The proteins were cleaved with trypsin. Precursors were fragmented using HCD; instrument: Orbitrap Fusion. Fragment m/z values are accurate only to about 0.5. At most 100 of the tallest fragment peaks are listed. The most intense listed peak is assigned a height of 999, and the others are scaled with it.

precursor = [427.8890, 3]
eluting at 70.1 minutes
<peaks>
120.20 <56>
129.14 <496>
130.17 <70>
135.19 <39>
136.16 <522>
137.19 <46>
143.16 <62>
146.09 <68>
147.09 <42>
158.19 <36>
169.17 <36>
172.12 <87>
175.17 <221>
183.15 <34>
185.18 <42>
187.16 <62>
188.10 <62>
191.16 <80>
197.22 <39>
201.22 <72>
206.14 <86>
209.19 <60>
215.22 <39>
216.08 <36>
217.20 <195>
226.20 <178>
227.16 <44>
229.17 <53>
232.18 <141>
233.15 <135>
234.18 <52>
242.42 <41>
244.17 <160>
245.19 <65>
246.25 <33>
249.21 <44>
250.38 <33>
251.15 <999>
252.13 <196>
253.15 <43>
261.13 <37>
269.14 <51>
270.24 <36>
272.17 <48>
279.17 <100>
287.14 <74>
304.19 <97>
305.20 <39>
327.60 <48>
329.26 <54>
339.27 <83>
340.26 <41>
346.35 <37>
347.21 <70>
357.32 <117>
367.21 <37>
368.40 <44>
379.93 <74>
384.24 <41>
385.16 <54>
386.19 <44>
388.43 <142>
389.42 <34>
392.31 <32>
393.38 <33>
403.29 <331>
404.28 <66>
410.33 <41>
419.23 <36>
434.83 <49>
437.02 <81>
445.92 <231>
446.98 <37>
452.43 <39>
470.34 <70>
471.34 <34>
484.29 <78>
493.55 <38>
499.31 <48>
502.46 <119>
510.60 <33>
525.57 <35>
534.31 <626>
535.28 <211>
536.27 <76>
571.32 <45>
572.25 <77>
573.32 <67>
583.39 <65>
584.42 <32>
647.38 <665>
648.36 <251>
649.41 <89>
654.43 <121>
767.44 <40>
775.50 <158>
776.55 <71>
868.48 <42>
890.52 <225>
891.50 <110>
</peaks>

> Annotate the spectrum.
y1+ 175.17, y2+ 304.19, y3+ 403.29, y4+ 534.31, y5+ 647.38, y6+ 775.50, y6++ 388.43, y7+ 890.52, y7++ 445.92, y8++ 502.46, b2+ 279.17, b3+ 392.31, y7-H2O++ 437.02, b2-H2O+ 261.13, a2+ 251.15, imm Y 136.16, y3+ isotope 404.28, y4+ isotope 535.28, y5+ isotope 648.36, y6+ isotope 776.55, y7+ isotope 891.50

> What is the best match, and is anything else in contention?
DYIDKLMVER, probability 0.99

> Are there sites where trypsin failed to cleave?
1 left uncut: after K5.

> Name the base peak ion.
m/z 251.15 is due to a2+, that is, the first 2 residues (DY), charge 1+, minus CO.